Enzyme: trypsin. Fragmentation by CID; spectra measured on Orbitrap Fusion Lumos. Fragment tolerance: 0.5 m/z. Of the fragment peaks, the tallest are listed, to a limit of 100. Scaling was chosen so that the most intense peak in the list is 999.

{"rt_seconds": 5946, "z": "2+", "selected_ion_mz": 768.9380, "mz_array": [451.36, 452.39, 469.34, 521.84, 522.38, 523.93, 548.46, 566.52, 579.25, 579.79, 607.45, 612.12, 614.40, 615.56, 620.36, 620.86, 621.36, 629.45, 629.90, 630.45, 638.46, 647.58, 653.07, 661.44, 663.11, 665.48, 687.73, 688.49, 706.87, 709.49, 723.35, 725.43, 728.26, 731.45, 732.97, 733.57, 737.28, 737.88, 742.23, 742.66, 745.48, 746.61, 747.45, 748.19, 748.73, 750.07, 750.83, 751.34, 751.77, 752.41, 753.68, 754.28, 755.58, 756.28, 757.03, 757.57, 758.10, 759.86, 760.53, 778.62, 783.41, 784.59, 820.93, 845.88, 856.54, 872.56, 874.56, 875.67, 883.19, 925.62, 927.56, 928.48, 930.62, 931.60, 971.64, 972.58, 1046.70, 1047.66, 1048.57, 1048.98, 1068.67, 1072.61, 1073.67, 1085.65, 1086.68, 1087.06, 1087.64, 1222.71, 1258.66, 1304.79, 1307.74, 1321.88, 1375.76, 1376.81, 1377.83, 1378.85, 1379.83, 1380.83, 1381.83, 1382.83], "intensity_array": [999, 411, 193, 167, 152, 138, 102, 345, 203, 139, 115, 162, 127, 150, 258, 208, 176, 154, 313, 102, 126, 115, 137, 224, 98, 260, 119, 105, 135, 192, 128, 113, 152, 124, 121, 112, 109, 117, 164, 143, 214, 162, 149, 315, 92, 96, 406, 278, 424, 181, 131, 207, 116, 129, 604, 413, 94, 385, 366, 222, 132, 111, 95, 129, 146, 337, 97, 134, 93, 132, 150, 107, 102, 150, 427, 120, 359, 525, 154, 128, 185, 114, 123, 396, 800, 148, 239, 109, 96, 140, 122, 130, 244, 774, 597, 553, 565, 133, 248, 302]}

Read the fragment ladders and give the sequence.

The neutral mass calculated from the precursor m/z 768.9380 and charge 2+ is 1535.861 Da.

Take water plus a proton (19.018) as the start and read the y series from the C-terminus:
y1 451.36: +432.34 = K(+304.21)
y2 566.52: +115.16 = D
y3 665.48: +98.96 = V
y4 778.62: +113.14 = L/I
y5 925.62: +147.00 = F
y6 1085.65: +160.03 = C(+57.02)
Last y ion to MH+: 451.22 = F with the terminal +304.21

Here is the b series, read from the N-terminus and starting from a proton (1.007):
b? 872.56: +871.55 = residues not identified by this step
b? 971.64: +99.08 = V
b? 1086.68: +115.04 = D
Step from the final b ion to the whole peptide (MH+ - H2O): 432.18 = K(+304.21)

The peptide matched here is (tmtpro)-FC(cam)FLVDK(tmtpro); its mass is calculated as 1535.867 Da. These steps cannot tell L from I.

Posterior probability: 99%
Peak labels: 451.36 is y1 | 548.46 is y2-18 | 566.52 is y2 | 665.48 is y3 | 731.45 is a3 | 759.86 is p-18^2 | 778.62 is y4 | 872.56 is b4 | 925.62 is y5 | 971.64 is b5 | 972.58 is b5+i | 1068.67 is b6-18 or y6-17 | 1085.65 is y6 | 1086.68 is b6